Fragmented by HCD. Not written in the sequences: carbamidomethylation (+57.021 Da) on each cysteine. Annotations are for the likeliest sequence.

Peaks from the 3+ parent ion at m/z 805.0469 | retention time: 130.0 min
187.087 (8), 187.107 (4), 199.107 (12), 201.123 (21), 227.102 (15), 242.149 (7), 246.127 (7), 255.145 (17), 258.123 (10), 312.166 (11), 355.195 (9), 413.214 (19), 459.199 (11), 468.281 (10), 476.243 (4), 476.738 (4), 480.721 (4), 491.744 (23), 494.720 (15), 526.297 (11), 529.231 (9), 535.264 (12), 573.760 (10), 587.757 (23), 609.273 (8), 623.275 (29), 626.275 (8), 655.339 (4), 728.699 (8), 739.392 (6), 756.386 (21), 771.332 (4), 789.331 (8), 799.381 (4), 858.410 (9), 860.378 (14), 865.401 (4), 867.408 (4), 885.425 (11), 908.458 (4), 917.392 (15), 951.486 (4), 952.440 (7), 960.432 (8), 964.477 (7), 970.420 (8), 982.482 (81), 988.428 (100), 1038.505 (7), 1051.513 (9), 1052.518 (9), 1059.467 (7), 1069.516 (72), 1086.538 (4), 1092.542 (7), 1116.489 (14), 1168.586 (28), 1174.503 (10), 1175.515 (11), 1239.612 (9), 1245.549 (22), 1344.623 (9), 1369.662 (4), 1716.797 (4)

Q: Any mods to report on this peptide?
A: No, there is none to report.

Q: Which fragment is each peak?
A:
255.145 → y(2)
312.166 → y(3)
413.214 → y(4)
526.297 → y(5)
655.339 → y(6)
756.386 → y(7)
885.425 → y(8)
982.482 → y(9)
491.744 → y(9)++
1069.516 → y(10)
535.264 → y(10)++
1168.586 → y(11)
1239.612 → y(12)
626.275 → b(5)
789.331 → b(6)
860.378 → b(7)
917.392 → b(8)
459.199 → b(8)++
988.428 → b(9)
494.720 → b(9)++
1174.503 → b(10)
587.757 → b(10)++
1245.549 → b(11)
623.275 → b(11)++
1344.623 → b(12)
867.408 → y(8)-H2O
964.477 → y(9)-H2O
1051.513 → y(10)-H2O
771.332 → b(6)-H2O
970.420 → b(9)-H2O
246.127 → a(2)
960.432 → a(9)
187.107 → int. VS
199.107 → int. PE-CO
227.102 → int. PE
242.149 → int. LQ
258.123 → int. AW
355.195 → int. AVSP
1052.518 → y(10)-H2O isotope
1175.515 → b(10) isotope

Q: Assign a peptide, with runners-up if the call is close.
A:
1. CLQHSYAGAWAVSPETELTGHV (high, 99%)

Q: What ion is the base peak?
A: Peak m/z 988.428 -> b(9): the first 9 residues (CLQHSYAGA), charge 1+.

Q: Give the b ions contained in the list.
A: b5, b6, b7, b8, b9, b10, b11 and b12.